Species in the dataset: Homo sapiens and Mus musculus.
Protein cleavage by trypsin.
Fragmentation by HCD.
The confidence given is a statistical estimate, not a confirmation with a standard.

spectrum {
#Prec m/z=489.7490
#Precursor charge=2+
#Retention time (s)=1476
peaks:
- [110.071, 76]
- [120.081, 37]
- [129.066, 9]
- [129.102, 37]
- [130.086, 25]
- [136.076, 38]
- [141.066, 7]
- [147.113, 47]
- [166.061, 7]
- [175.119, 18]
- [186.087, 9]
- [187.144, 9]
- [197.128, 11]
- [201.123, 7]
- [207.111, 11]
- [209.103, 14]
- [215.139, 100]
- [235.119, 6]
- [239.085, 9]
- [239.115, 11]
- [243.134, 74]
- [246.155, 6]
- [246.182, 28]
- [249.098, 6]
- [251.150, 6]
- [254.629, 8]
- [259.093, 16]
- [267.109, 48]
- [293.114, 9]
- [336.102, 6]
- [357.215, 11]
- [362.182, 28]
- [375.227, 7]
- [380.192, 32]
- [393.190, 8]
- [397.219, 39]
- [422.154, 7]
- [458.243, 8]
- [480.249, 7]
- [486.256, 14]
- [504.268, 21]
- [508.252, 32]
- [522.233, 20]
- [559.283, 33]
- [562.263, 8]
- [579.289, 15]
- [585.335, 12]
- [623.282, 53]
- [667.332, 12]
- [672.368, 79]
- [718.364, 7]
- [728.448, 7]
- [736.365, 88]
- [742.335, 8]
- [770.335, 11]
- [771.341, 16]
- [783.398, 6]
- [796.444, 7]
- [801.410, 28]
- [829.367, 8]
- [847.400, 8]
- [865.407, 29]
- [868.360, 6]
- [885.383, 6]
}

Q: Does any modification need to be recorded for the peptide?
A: Yes; oxidation on M6.

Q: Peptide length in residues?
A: Its length is 8 residues.

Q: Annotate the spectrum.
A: [(175.119, "y1"), (215.139, "a2"), (243.134, "b2"), (246.155, "y2"), (393.190, "y3"), (522.233, "y4"), (559.283, "y5-CH4SO"), (623.282, "y5"), (672.368, "y6-CH4SO"), (736.365, "y6"), (801.410, "y7-CH4SO"), (847.400, "y7-H2O"), (865.407, "y7")]

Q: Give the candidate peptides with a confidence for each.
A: LELTEM(ox)AR
Confidence: secure
Competing matches: -

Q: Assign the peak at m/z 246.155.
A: The signal at m/z 246.155 corresponds to y2, namely the last 2 residues (AR), charge 1+.

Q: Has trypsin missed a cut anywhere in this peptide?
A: The peptide contains none.